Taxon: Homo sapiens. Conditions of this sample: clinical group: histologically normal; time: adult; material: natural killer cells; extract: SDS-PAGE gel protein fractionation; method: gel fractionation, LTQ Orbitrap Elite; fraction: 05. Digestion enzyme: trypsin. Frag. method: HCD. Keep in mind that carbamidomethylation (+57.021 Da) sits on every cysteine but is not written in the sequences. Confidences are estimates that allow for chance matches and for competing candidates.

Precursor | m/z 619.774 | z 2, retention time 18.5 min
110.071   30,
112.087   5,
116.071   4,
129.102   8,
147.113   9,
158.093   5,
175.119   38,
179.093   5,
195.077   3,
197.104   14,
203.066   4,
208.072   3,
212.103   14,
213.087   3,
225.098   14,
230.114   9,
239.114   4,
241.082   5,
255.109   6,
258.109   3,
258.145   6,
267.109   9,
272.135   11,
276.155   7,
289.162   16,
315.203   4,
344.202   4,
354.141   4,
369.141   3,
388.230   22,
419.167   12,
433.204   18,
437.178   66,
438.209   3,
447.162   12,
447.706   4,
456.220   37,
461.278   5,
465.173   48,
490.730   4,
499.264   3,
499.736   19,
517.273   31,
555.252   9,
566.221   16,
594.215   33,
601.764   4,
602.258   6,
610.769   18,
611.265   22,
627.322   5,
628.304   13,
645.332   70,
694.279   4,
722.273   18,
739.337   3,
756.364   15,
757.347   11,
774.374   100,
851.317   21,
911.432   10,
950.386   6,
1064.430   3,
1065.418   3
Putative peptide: (pyro)-QESHEQEVNR 0.99
Molecular formula: C49H75N17O21; Intensity explained: 85%; From protein: Apolipoprotein B receptor (APOBR, Q0VD83); Species: Homo sapiens; Observed mass: 1237.533 Da
Peaks accounted for:
* 774.374 = y6
* 645.332 = y5
* 437.178 = a4
* 465.173 = b4
* 175.119 = y1
* 456.220 = y7++
* 594.215 = b5
* 517.273 = y4
* 110.071 = imm H
* 388.230 = y3
* 611.265 = precursor-NH3++
* 851.317 = b7
* 499.736 = y8++
* 722.273 = b6
* 610.769 = precursor-H2O++
* 566.221 = a5
* 289.162 = y2
* 756.364 = y6-H2O
* 225.098 = internal SH
* 197.104 = internal SH-CO
* 628.304 = y5-NH3
* 447.162 = b4-H2O
* 272.135 = y2-NH3
* 757.347 = y6-NH3
* 911.432 = y7
* 555.252 = y9-H2O++
* 267.109 = internal HE
* 230.114 = internal EQ-CO
* 950.386 = b8
* 627.322 = y5-H2O
* 112.087 = imm R-NH3
* 158.093 = y1-NH3
* 241.082 = b2
* 490.730 = y8-H2O++
* 694.279 = a6
* 354.141 = internal ESH
* 239.114 = internal HE-CO
* 447.706 = y7-NH3++
* 213.087 = a2
* 499.264 = y4-H2O
* 1064.430 = b9
* 258.109 = internal EQ